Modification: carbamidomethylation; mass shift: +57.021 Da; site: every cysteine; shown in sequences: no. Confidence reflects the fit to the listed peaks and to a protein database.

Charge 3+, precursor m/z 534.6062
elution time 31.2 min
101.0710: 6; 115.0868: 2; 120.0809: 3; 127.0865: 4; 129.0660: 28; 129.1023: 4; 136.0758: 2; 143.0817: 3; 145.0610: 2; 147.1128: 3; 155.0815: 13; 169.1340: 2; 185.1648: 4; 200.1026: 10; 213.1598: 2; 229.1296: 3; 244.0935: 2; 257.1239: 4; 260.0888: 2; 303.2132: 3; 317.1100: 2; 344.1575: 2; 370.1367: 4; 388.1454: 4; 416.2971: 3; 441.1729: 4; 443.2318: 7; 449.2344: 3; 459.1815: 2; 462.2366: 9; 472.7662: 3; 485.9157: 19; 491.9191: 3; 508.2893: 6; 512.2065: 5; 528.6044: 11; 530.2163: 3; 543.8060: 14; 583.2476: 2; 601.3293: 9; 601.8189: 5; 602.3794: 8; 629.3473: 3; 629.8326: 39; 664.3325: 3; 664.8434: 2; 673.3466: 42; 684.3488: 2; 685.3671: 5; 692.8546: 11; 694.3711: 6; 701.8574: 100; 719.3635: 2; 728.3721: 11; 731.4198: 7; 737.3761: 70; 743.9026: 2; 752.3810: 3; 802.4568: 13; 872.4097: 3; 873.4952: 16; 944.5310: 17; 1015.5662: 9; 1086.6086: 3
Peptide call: GAAGSGDAAAAAEWIRK (99%)
PTMs: none
Molecular formula: C68H108N22O23
Precursor error: +0.6 ppm
Share of listed intensity explained: 78%
Backbone bonds with an ion: 14 of 16
Measured neutral mass: 1600.797 Da
Residues the ladder does not order: G1-A2, G6-D7
Identified fragments: a2 at 101.0710; int(AA-CO) at 115.0868; b2 at 129.0660; y1-H2O at 129.1023; int(AA) at 143.0817; int(GS) at 145.0610; y1 at 147.1128; b3 at 200.1026; a4 at 229.1296; int(GDA) at 244.0935; b4 at 257.1239; int(SGD) at 260.0888; y2 at 303.2132; int(GSGD) at 317.1100; b5 at 344.1575; y3 at 416.2971; y8^2+ at 472.7662; y15^3+ at 491.9191; y9^2+ at 508.2893; p-H2O^3+ at 528.6044; y10^2+ at 543.8060; y4 at 602.3794; y12^2+ at 629.8326; y13-H2O^2+ at 664.3325; y13^2+ at 673.3466; y14-H2O^2+ at 692.8546; y14^2+ at 701.8574; y15-H2O^2+ at 728.3721; y5 at 731.4198; y15^2+ at 737.3761; y6 at 802.4568; y7 at 873.4952; y8 at 944.5310; y9 at 1015.5662; y10 at 1086.6086

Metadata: The sample: run type: standard. Peptide fragmentation: HCD. The peptides are synthetic standards.